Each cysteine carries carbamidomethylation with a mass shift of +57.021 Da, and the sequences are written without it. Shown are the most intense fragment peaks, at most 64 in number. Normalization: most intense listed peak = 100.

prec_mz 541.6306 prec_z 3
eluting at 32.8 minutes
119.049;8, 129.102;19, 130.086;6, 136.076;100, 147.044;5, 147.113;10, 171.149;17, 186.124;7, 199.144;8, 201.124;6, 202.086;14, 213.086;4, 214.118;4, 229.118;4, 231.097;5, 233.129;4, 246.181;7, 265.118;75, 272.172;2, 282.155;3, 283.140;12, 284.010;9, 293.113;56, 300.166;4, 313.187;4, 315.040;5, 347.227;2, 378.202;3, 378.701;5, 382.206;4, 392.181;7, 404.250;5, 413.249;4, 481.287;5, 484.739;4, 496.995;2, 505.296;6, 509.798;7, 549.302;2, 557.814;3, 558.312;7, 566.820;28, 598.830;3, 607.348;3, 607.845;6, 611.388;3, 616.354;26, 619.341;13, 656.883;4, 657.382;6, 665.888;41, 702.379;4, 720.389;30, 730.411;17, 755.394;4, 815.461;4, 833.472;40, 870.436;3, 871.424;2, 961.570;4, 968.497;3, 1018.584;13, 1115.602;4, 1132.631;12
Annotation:
y1 +K 147.113
y2 +V 246.181
y3 +T 347.227
y4 +G 404.250
y5 +T 505.296
y6 +N 619.341
y7 +T 720.389
y8 +L 833.472
y9 +K 961.570
y9++ 481.287
y10 +G 1018.584
y10++ 509.798
y11 +N 1132.631
y11++ 566.820
y12++ +V 616.354
y13++ +V 665.888
y14++ +E 730.411
b2 +YE 293.113
b3 +V 392.181
y1-H2O 129.102
y1-NH3 130.086
y7-H2O 702.379
y8-H2O 815.461
y11-NH3 1115.602
y11-H2O++ 557.814
y12-H2O++ 607.348
y12-NH3++ 607.845
y13-H2O++ 656.883
a2 265.118
internal VV-CO 171.149
internal GK 186.124
internal VV 199.144
internal TV 201.124
internal VN 214.118
internal EV 229.118
internal NGK 300.166
internal VVN 313.187
internal NGKL 413.249
Imm-Y 136.076
y13-H2O++ M+1 657.382
Best match: YEVVNGKLTNTGTVK - 99%
PTMs: none; Formula: C71H119N19O24; Theoretical neutral mass: 1621.8675 Da; Protein match: Beta-1,3-galactosyl-O-glycosyl-glycoprotein beta-1,6-N-acetylglucosaminyltransferase (GCNT1, Q02742); Organism: Homo sapiens; Precursor neutral mass: 1621.870 Da

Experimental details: Sampled organism(s): Homo sapiens. Protein cleavage by trypsin. Fragmentation | HCD.